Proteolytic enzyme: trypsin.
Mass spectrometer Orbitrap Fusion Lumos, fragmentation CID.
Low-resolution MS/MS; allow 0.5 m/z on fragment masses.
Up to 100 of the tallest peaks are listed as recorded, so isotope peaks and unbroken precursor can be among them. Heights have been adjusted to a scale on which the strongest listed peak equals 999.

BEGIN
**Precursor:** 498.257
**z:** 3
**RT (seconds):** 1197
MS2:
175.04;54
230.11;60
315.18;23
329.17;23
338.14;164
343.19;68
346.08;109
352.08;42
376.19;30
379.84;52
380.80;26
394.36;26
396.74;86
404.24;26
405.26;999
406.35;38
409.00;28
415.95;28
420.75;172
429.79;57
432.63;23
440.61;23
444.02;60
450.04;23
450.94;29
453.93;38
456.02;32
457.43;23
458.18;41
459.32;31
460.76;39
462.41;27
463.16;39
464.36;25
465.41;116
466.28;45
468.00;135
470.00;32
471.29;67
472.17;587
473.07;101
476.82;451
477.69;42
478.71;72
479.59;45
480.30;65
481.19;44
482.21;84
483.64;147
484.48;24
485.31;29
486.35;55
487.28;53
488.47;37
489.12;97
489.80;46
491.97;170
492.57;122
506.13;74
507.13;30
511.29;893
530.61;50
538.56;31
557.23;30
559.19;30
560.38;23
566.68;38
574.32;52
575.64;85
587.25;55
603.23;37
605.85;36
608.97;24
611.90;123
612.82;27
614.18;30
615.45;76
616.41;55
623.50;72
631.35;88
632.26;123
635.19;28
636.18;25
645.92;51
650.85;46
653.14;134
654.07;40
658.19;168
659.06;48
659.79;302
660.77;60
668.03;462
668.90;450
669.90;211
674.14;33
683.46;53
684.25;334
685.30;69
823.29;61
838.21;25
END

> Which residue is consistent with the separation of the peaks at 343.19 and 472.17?
The peaks are 128.98 apart, matching glutamate (E) with residue mass 129.04.

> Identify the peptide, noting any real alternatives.
#1 (+229.16)-LEPDRFC(+57.02)GGGR (99%)

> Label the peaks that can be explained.
m/z 175.04: y(1)
m/z 346.08: y(4)
m/z 506.13: y(5)
m/z 653.14: y(6)
m/z 405.26: y(7)++
m/z 511.29: y(9)++
m/z 575.64: y(10)++
m/z 343.19: b(1)
m/z 472.17: b(2)
m/z 684.25: b(4)
m/z 420.75: b(5)++
m/z 631.35: b(9)++
m/z 659.79: b(10)++
m/z 489.12: y(5)-NH3
m/z 492.57: precursor-H2O+++
m/z 473.07: b(2) 13C
m/z 507.13: y(5) 13C
m/z 654.07: y(6) 13C
m/z 685.30: b(4) 13C